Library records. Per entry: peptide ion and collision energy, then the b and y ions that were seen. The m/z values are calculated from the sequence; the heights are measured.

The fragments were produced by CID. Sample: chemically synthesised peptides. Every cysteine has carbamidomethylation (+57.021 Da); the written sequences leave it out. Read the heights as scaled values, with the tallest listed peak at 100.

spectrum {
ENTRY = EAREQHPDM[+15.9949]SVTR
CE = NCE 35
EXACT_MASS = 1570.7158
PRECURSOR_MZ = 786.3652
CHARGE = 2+
ProductMz;Intensity;Annotation
357.188;1;b3
462.267;4;y4
486.231;6;b4
543.753;1;y9^2
609.302;57;y5
614.289;4;b5
648.786;1;b11^2
686.325;4;y11^2
699.309;6;b12^2
721.844;90;y12^2
724.329;10;y6
751.348;13;b6
821.382;7;y7
958.441;6;y8
963.428;100;b8
1086.500;11;y9
1110.463;3;b9
1197.495;3;b10
1215.542;3;y10
1296.564;3;b11
1397.611;6;b12
}

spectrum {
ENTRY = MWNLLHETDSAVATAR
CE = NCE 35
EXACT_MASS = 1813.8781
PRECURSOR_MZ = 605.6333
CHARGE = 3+
ProductMz;Intensity;Annotation
246.156;4;y2
259.158;8;y5^2
294.677;1;y6^2
318.127;14;b2
338.193;2;y7^2
347.204;32;y3
395.706;1;y8^2
398.202;1;b6^2
418.241;94;y4
432.170;6;b3
446.230;1;y9^2
462.723;1;b7^2
510.751;1;y10^2
513.247;10;b8^2
517.309;81;y5
545.254;5;b4
570.761;24;b9^2
579.281;10;y11^2
588.346;25;y6
614.277;9;b10^2
635.823;25;y12^2
649.795;42;b11^2
658.338;2;b5
675.378;11;y7
692.365;11;y13^2
699.330;71;b12^2
734.848;29;b13^2
749.386;100;y14^2
785.372;10;b14^2
790.405;9;y8
795.397;4;b6
842.426;31;y15^2
891.453;2;y9
924.440;2;b7
1020.496;2;y10
1025.487;3;b8
1140.514;3;b9
1298.583;10;b11
}

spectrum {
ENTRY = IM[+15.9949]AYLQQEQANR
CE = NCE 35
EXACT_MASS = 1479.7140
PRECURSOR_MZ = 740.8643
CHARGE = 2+
ProductMz;Intensity;Annotation
261.127;21;b2
289.162;12;y2
332.164;20;b3
360.199;27;y3
488.258;34;y4
493.754;2;y8^2
495.227;33;b4
575.286;2;y9^2
608.311;33;b5
610.805;7;y10^2
617.300;38;y5
684.322;17;y11^2
745.359;3;y6
864.428;21;b7
873.417;82;y7
986.501;74;y8
993.471;20;b8
1121.530;22;b9
1149.565;43;y9
1192.567;16;b10
1220.602;100;y10
1306.610;12;b11
}

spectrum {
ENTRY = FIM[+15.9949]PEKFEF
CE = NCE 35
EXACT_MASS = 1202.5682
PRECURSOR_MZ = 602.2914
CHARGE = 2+
ProductMz;Intensity;Annotation
261.160;13;b2
295.129;2;y2
398.697;1;y6^2
408.195;56;b3
442.197;2;y3
455.231;5;b7^2
472.215;66;y7^2
519.752;29;b8^2
528.757;11;y8^2
570.292;12;y4
634.291;2;b5
699.335;1;y5
762.385;4;b6
796.388;100;y6
909.454;10;b7
943.423;38;y7
1038.496;23;b8
}

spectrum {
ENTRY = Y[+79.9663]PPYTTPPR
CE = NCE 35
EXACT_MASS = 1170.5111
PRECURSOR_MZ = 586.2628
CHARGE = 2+
ProductMz;Intensity;Annotation
175.119;3;y1
272.172;2;y2
341.090;22;b2
369.224;93;y3
416.222;43;y7^2
438.142;2;b3
464.748;52;y8^2
470.272;30;y4
571.320;61;y5
601.206;32;b4
702.253;10;b5
734.383;12;y6
803.301;27;b6
831.436;100;y7
}

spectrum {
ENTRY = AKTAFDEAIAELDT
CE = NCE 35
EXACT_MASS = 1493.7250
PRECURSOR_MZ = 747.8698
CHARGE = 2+
ProductMz;Intensity;Annotation
235.092;5;y2
301.187;2;b3
348.177;8;y3
372.224;3;b4
417.703;2;b8^2
477.219;11;y4
509.764;2;b10^2
519.293;12;b5
548.256;29;y5
574.285;18;b11^2
630.827;21;b12^2
634.320;14;b6
661.340;13;y6
688.341;96;b13^2
712.351;8;y13^2
732.377;12;y7
763.362;12;b7
834.399;20;b8
861.420;4;y8
947.483;100;b9
976.447;7;y9
1018.520;42;b10
1123.515;4;y10
1147.563;53;b11
1194.552;2;y11
1260.647;33;b12
1295.600;3;y12
1375.674;1;b13
}

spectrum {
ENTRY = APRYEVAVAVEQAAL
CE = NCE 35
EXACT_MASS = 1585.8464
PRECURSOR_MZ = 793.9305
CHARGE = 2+
ProductMz;Intensity;Annotation
325.198;4;b3
402.235;5;y4
443.743;1;b8^2
479.261;6;b9^2
488.262;2;b4
528.795;4;b10^2
531.277;13;y5
593.317;4;b11^2
617.304;9;b5
630.346;10;y6
657.346;27;b12^2
692.865;100;b13^2
701.383;27;y7
709.886;2;y13^2
716.373;22;b6
728.383;89;b14^2
758.412;2;y14^2
787.410;4;b7
800.451;2;y8
871.488;6;y9
886.478;84;b8
957.515;33;b9
970.557;3;y10
1056.584;65;b10
1099.599;2;y11
1185.626;19;b11
1313.685;7;b12
1384.722;2;b13
}